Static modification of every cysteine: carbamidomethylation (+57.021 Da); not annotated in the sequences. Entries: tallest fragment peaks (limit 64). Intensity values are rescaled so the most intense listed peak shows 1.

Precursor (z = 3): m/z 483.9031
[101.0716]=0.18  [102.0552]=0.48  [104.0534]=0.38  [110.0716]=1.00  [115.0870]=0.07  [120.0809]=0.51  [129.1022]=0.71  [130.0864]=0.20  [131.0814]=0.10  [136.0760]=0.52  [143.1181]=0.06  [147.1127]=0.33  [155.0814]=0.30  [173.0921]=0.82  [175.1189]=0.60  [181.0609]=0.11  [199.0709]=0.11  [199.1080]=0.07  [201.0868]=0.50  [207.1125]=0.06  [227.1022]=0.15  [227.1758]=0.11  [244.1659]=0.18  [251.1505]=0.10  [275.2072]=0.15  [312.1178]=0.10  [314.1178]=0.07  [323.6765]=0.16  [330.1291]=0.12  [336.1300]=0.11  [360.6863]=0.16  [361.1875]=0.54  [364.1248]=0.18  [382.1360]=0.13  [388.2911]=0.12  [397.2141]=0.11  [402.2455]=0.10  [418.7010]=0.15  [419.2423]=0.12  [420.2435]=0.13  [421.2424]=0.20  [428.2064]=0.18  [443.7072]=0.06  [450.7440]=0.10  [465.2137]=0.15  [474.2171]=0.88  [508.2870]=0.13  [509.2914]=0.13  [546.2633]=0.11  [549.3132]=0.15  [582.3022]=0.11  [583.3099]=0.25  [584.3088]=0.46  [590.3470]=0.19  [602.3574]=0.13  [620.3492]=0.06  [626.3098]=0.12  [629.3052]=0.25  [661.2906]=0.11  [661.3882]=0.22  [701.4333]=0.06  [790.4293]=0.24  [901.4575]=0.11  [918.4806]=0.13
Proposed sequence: AEEAMQEASDLKK 99%
PTMs: none
Error: +4.0 ppm
Explained intensity: 35%
Bond coverage: 9 of 12
From protein: Isoform 3 of Dystonin (DST, Q03001-3)
Protein positions: 1452-1464
Organism: Homo sapiens
Measured neutral mass: 1448.687 Da
Assigned peaks: Imm-Q at 101.0716, Imm-E at 102.0552, Imm-M at 104.0534, y1-H2O at 129.1022, y1-NH3 at 130.0864, y1 at 147.1127, a2 at 173.0921, b2 at 201.0868, y2 at 275.2072, b3-H2O at 312.1178, b3 at 330.1291, y3 at 388.2911, y8-H2O²⁺ at 450.7440, y5 at 590.3470, y6 at 661.3882, y7 at 790.4293, y8-NH3 at 901.4575, y8 at 918.4806

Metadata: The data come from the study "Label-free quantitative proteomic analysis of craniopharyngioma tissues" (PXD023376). The sample analysed here came from Homo sapiens. Label-free proteomic comparison of the two craniopharyngioma subtypes, adamantinomatous (ACP) and papillary (PCP), using frozen tumor tissue. Six ACP and six PCP tumors were each analysed by single-run LC-MS/MS to find subtype-associated protein changes. The digest was prepared with trypsin. Spectra were acquired by HCD fragmentation; the instrument was Q Exactive Plus.